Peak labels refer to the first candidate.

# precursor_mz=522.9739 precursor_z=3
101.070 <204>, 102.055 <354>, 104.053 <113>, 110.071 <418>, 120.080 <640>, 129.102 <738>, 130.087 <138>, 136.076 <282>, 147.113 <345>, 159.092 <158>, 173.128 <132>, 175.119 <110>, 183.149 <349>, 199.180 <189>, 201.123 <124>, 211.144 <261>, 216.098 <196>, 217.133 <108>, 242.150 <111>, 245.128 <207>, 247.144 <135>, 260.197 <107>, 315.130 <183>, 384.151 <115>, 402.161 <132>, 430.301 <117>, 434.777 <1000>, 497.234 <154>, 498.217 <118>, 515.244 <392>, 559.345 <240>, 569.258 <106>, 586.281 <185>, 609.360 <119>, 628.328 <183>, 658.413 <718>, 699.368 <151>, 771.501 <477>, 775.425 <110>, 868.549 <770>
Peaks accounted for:
m/z 147.113: y1
m/z 260.197: y2
m/z 430.301: y4
m/z 559.345: y5
m/z 658.413: y6
m/z 771.501: y7
m/z 868.549: y8
m/z 434.777: y8^2
m/z 201.123: b2
m/z 515.244: b5
m/z 628.328: b6
m/z 699.368: b7
m/z 129.102: y1-18
m/z 130.087: y1-17
m/z 497.234: b5-18
m/z 498.217: b5-17
m/z 173.128: a2
m/z 183.149: internal PL-28
m/z 211.144: internal PL
m/z 315.130: internal NEA
m/z 402.161: internal SNEA
m/z 609.360: internal PLVEVA
m/z 102.055: imm(E)
Shortlist:
#1 LSNEALAPLVEVALK, confident, 99%
PTMs: none; Calculated monoisotopic mass: 1565.9029 Da; Matched intensity: 68%; Backbone bonds with an ion: 10 of 14; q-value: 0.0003; Observed mass: 1565.900 Da

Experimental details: Recorded for this sample: material: tempeh; extract: SDS lysate, S-Trap tryptic peptides. The protease used was trypsin. Spectra were recorded on Orbitrap Exploris 480 using HCD fragmentation.